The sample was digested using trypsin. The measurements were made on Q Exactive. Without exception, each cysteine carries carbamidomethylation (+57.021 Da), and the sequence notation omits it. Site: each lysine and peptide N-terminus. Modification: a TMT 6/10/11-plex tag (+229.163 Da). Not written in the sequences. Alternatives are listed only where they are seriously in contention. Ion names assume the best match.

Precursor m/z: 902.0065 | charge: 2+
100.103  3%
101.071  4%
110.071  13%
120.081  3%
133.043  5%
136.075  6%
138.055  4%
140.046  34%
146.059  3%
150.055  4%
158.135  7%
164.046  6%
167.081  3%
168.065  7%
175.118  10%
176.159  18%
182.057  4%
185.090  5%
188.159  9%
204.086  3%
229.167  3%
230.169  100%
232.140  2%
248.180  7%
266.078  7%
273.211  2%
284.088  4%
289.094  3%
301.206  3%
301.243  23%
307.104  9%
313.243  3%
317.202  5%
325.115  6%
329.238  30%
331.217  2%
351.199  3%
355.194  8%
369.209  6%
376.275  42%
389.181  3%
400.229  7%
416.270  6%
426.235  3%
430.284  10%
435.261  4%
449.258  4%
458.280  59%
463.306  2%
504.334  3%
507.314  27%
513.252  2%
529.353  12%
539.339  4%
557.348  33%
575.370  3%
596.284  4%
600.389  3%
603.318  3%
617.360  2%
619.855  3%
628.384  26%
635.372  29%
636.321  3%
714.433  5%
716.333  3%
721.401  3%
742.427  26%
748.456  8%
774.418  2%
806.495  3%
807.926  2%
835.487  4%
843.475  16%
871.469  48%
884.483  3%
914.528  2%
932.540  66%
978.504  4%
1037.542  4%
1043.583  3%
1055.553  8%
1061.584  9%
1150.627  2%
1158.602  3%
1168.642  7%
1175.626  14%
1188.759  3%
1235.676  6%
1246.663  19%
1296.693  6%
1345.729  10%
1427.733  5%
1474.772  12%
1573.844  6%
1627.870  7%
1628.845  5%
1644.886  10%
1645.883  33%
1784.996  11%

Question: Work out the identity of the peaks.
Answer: 376.275 = y1 +K | 507.314 = y2 +M | 635.372 = y3 +Q | 748.456 = y4 +I | 835.487 = y5 +S | 932.540 = y6 +P | 1061.584 = y7 +E | 1175.626 = y8 +N | 1246.663 = y9 +A | 1345.729 = y10 +V | 1474.772 = y11 +E | 329.238 = b1 +V | 458.280 = b2 +E | 557.348 = b3 +V | 628.384 = b4 +A | 742.427 = b5 +N | 871.469 = b6 +E | 1055.553 = b8 +PS | 1168.642 = b9 +I | 1296.693 = b10 +Q | 1427.733 = b11 +M | 617.360 = y3-H2O | 914.528 = y6-H2O | 1158.602 = y8-NH3 | 539.339 = b3-H2O | 1037.542 = b8-H2O | 1150.627 = b9-H2O | 301.243 = a1 | 430.284 = a2 | 529.353 = a3 | 600.389 = a4 | 714.433 = a5 | 843.475 = a6 | 167.081 = internal-PS-H2O | 185.090 = internal-PS | 426.235 = internal-PSIQ | 101.071 = imm Q | 230.169 = whole tag

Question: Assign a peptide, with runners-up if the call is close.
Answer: VEVANEPSIQMK, probability 0.99

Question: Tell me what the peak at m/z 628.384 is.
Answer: What appears at m/z 628.384 is b4, namely the first 4 residues (VEVA), charge 1+.